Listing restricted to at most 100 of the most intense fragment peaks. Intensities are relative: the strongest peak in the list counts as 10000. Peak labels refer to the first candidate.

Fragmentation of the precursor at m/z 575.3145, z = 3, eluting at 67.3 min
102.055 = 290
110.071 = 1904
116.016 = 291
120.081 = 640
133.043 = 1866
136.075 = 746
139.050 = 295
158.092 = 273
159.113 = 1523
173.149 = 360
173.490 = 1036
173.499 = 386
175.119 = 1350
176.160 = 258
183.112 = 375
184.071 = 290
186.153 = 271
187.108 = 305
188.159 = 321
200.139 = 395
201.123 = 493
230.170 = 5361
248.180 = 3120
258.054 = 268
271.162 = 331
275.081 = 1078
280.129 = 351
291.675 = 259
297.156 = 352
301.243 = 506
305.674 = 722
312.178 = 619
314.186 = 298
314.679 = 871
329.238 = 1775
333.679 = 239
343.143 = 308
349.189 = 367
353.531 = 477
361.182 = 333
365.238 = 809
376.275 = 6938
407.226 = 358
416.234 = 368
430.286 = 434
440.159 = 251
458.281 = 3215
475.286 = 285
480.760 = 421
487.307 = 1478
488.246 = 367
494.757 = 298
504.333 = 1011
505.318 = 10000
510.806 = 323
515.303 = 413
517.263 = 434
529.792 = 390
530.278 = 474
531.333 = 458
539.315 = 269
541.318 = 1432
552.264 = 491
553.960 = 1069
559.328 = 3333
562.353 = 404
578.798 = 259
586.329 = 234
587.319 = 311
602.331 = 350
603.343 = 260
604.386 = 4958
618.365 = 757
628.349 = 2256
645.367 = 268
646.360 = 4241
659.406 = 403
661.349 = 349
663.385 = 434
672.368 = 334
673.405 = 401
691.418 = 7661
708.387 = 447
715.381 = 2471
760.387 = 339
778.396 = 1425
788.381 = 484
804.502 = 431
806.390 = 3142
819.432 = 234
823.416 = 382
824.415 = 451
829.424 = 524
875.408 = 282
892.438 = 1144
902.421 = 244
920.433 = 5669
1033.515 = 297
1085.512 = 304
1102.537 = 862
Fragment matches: 376.275 (y1+), 505.318 (y2+), 604.386 (y3+), 691.418 (y4+), 804.502 (y5+), 329.238 (b1+), 458.281 (b2+), 559.328 (b3+), 646.360 (b4+), 806.390 (b5+), 920.433 (b6+), 1033.515 (b7+), 487.307 (y2-H2O+), 673.405 (y4-H2O+), 541.318 (b3-H2O+), 628.349 (b4-H2O+), 788.381 (b5-H2O+), 902.421 (b6-H2O+), 1102.537 (b8-H2O+), 301.243 (a1+), 430.286 (a2+), 531.333 (a3+), 618.365 (a4+), 778.396 (a5+), 892.438 (a6+), 159.113 (int SV-CO), 183.112 (int LS-H2O), 187.108 (int SV), 201.123 (int LS), 275.081 (int C[Carbamidomethyl]N), 102.055 (immonium E), 133.043 (immonium C(cam)), 230.170 (cleaved tag)
Potential peptides:
#1 [TMT6plex]-VETSC[Carbamidomethyl]NLSVEK[TMT6plex] (prob. 99%)
Modifications: a TMT 6/10/11-plex tag on the N-terminus, carbamidomethylation on C5 and a TMT 6/10/11-plex tag on K11 | Calculated monoisotopic mass: 1722.9228 Da | Mass error: -0.6 ppm | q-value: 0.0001 | Measured neutral mass: 1722.922 Da

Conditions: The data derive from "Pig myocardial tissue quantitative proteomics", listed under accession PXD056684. The sample originates from Sus scrofa domesticus. Conditions of this sample: strain: Large White; material: myocardial tissue. Proteolysis was carried out with trypsin. MS2 spectra: HCD, acquired on Orbitrap Fusion.